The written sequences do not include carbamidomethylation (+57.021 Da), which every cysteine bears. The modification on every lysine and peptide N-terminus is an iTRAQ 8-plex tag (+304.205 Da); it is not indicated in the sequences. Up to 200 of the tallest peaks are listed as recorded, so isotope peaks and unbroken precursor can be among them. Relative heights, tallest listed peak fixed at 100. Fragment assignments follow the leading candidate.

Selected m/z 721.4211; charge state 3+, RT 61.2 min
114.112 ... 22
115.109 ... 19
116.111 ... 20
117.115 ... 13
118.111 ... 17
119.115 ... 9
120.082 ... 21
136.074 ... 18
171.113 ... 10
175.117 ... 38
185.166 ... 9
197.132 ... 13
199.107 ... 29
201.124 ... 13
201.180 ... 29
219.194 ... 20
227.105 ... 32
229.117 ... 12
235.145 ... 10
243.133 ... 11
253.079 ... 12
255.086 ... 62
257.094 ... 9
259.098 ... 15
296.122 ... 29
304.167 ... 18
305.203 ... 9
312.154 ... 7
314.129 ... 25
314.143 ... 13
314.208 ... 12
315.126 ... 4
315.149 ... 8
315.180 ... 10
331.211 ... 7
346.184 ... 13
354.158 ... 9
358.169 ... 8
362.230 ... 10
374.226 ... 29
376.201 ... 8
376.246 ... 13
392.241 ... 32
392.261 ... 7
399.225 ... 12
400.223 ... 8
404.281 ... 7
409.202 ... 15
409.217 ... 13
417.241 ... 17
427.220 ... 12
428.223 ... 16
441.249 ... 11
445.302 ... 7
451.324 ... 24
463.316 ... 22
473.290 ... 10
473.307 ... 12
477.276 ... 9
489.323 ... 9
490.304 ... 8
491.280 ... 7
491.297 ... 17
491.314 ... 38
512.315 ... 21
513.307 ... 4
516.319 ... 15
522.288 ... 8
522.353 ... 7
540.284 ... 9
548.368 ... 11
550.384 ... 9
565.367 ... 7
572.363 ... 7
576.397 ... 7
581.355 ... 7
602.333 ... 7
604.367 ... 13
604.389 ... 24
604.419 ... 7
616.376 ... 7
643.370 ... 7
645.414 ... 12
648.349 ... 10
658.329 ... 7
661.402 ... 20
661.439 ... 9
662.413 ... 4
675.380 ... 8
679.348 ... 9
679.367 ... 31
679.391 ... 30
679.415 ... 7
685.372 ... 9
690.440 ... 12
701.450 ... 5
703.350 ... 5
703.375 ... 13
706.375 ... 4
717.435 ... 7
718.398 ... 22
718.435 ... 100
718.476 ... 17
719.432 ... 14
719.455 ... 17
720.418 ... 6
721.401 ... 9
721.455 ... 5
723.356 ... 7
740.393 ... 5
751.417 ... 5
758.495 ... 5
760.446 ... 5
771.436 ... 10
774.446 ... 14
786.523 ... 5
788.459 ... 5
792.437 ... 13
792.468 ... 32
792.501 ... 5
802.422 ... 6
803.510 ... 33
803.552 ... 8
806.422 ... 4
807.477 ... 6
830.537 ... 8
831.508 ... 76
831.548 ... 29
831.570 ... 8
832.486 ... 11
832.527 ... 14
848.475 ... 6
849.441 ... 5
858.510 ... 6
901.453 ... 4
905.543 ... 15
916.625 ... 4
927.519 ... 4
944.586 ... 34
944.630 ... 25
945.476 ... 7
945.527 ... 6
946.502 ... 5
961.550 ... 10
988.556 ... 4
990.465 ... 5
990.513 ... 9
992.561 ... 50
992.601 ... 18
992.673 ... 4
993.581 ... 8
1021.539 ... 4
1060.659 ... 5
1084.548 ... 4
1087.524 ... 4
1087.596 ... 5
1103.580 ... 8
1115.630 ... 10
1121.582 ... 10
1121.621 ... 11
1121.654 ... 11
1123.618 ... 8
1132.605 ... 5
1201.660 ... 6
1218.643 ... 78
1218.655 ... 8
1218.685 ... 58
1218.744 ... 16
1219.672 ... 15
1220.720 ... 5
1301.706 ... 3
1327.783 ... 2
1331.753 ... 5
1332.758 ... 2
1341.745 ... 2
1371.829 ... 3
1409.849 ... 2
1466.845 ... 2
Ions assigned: [(114.112, "reporter"), (115.109, "reporter"), (116.111, "reporter"), (117.115, "reporter"), (118.111, "reporter"), (119.115, "reporter"), (136.074, "imm Y"), (175.117, "y1"), (304.167, "y2"), (314.208, "internal SLL"), (392.241, "b1"), (399.225, "y3-H2O"), (400.223, "y3-NH3"), (417.241, "y3"), (463.316, "a2"), (473.307, "b2-H2O"), (491.314, "b2"), (516.319, "y4"), (576.397, "a3"), (604.389, "b3"), (661.402, "b4"), (679.367, "y5"), (690.440, "a5"), (718.435, "b5"), (719.432, "b5+i"), (751.417, "y13²⁺"), (771.436, "y14-NH3²⁺"), (774.446, "y6-H2O"), (792.468, "y6"), (831.508, "b6"), (905.543, "y7"), (944.586, "b7"), (992.561, "y8"), (1121.621, "y9"), (1201.660, "y10-NH3"), (1218.685, "y10"), (1331.753, "y11"), (1332.758, "y11+i")]
Top candidate: SVLGGLLPESLLYVLER - 99%
Formula: C93[13C]7H168N23[15N]O28
Theoretical neutral mass: 2161.2665 Da
Precursor error: -11.6 ppm
Explained intensity: 36%

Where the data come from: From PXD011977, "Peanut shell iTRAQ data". The sample analysed here came from Arachis hypogaea. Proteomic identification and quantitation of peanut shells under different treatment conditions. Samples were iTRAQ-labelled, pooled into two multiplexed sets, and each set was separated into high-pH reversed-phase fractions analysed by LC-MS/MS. Proteins were digested with trypsin. Spectrometer: TripleTOF 5600.